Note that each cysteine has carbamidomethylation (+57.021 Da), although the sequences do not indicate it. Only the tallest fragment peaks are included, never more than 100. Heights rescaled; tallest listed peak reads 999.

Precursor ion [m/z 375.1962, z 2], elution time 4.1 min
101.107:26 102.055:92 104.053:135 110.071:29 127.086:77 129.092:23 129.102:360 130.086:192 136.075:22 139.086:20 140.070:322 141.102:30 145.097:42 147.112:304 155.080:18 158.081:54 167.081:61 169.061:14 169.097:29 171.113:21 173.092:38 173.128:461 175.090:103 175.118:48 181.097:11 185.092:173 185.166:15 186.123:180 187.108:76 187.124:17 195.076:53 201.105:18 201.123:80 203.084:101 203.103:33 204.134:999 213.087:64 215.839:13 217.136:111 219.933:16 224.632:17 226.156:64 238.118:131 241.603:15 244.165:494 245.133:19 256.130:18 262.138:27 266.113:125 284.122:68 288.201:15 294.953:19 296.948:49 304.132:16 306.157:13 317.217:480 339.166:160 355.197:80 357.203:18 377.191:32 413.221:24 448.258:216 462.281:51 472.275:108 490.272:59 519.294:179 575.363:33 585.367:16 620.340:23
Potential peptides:
1. ETAMIGK - 99%
Modified residues: none; Formula: C31H56N8O11S; Calculated monoisotopic mass: 748.3789 Da; Observed mass: 748.378 Da; Residues whose order the peaks leave open: none
Matched peaks: 101.107 -> immonium K, 102.055 -> a(1), 104.053 -> immonium M, 129.102 -> y(1)-H2O, 130.086 -> y(1)-NH3, 145.097 -> int. TA-CO, 147.112 -> y(1), 155.080 -> int. TA-H2O, 171.113 -> int. IG, 173.092 -> int. TA, 175.090 -> int. AM-CO, 186.123 -> y(2)-H2O, 187.108 -> y(2)-NH3, 203.084 -> int. AM, 203.103 -> a(2), 204.134 -> y(2), 213.087 -> b(2)-H2O, 217.136 -> int. MI-CO, 224.632 -> y(4) 2+, 245.133 -> int. MI, 284.122 -> b(3)-H2O, 304.132 -> int. TAM, 317.217 -> y(3), 448.258 -> y(4), 519.294 -> y(5), 620.340 -> y(6)

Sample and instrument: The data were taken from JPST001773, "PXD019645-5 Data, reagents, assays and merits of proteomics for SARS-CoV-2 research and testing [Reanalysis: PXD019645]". Proteolysis: trypsin. What were the spectra measured on? Orbitrap Fusion Lumos.